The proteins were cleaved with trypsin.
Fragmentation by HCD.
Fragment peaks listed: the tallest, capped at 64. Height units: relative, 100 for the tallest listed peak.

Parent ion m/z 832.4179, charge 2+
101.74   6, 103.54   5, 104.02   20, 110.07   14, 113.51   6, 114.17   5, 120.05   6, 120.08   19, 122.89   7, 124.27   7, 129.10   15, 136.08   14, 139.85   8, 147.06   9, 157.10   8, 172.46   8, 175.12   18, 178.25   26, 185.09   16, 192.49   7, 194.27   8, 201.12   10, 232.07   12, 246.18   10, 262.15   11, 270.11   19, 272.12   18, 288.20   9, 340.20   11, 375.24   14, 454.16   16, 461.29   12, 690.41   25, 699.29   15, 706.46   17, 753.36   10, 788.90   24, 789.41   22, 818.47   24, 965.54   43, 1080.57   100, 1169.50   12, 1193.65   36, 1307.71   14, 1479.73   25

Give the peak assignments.
mz,ion
120.08,F immonium
157.10,a2
175.12,y1
185.09,b2
201.12,int. LS
262.15,y2
270.11,int. PGD
375.24,y3
454.16,b5-NH3
690.41,y6
699.29,b7
788.90,y14²⁺
818.47,y7
965.54,y8
1080.57,y9
1193.65,y10
1479.73,y13

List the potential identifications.
SPGDNIDFQTTILSR
ID confidence: 99%

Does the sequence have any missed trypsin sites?
No missed cleavages.